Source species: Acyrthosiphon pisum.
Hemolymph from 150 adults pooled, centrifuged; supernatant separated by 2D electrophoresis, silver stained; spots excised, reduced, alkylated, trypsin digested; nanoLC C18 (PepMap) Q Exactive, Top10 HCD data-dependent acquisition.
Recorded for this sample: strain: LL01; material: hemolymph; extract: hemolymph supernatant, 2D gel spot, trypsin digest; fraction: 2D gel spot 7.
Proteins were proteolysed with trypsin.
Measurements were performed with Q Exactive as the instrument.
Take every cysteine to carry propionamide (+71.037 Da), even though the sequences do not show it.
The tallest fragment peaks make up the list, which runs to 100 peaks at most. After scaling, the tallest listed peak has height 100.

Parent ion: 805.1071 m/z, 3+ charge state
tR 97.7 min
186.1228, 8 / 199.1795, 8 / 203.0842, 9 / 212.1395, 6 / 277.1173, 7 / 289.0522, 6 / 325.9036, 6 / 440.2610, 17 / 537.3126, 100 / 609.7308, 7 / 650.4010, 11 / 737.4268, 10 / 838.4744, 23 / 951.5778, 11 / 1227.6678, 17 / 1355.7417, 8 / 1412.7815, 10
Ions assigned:
440.2610,y4
537.3126,y5 +P
650.4010,y6 +I
737.4268,y7 +S
838.4744,y8 +T
1227.6678,y11 +FEL
1412.7815,y13 +GK
203.0842,b2 +AM
186.1228,internal GK
277.1173,internal FE
Proposed peptide: AMTKDNNLLGKFELTSIPPAPR (very likely, 90%)
Modified residues: none | Elemental formula: C107H177N29O32S | Calculated mass: 2412.2835 Da | Cleavages seen: 8 of 21 | Measured neutral mass: 2412.299 Da | Residues whose order the peaks leave open: A1-M2, T3-L9, G10-K11, F12-L14, P19-R22